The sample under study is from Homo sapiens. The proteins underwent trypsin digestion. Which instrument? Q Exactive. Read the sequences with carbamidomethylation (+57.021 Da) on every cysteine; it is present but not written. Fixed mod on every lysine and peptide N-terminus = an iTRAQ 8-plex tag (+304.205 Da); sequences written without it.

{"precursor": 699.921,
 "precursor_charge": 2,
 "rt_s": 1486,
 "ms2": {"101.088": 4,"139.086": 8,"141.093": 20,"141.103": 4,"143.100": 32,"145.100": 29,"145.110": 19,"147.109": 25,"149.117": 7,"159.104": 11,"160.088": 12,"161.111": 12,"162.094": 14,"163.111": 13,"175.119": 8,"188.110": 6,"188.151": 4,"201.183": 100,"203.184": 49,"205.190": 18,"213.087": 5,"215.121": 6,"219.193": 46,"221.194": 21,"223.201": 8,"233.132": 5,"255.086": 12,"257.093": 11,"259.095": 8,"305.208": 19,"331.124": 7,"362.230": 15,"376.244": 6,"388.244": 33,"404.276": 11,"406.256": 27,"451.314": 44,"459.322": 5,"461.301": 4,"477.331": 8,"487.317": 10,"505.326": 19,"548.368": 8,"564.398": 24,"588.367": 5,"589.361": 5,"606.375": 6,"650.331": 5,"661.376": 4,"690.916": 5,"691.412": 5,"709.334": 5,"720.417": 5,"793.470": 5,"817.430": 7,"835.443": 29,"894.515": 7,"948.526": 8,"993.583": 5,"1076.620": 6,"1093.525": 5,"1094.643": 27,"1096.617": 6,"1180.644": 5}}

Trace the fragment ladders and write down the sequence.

Precursor m/z 699.921 at 2+ works out to 1397.827 Da neutral mass.

Take water plus a proton (19.018) as the start and read the y series from the C-terminus:
y1 451.314: +432.296 = K(+304.21)
y2 564.398: +113.084 = L/I
y4 793.470: +229.072 = maybe D + N; order not shown
y5 894.515: +101.045 = T
y6 993.583: +99.068 = V
What is left from the last y ion to MH+: 405.25 = T with the terminal +304.21

b ions, from the N-terminus, starting at a proton (1.007):
b1 406.256: +405.249 = T with the terminal +304.21
b2 505.326: +99.070 = V
b3 606.375: +101.049 = T
b4 720.417: +114.042 = N
b5 835.443: +115.026 = a mass that would fit D
b6 948.526: +113.083 = L/I
Mass difference, last b ion to MH+ minus H2O: 432.30 = K(+304.21)

Combined: TVTN[gap 115.026]LK. These steps give only the mass of each gap. Any L could be I.

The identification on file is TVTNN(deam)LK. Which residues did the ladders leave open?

N(deam) accounts for the 115.026 gap (calc. 115.027).
Calculated mass 1397.834 Da; observed 1397.827 Da.

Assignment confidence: 98%
Assignments: tag ion at 305.208; internal TNN(deam) at 331.124; b1 at 406.256; y1 at 451.314; a2 at 477.331; b2-18 at 487.317; b2 at 505.326; y2 at 564.398; b3-18 at 588.367; b3 at 606.375; precursor-18^2 at 690.916; precursor-17^2 at 691.412; b4 at 720.417; y4 at 793.470; b5-18 at 817.430; b5 at 835.443; y5 at 894.515; b6 at 948.526; y6 at 993.583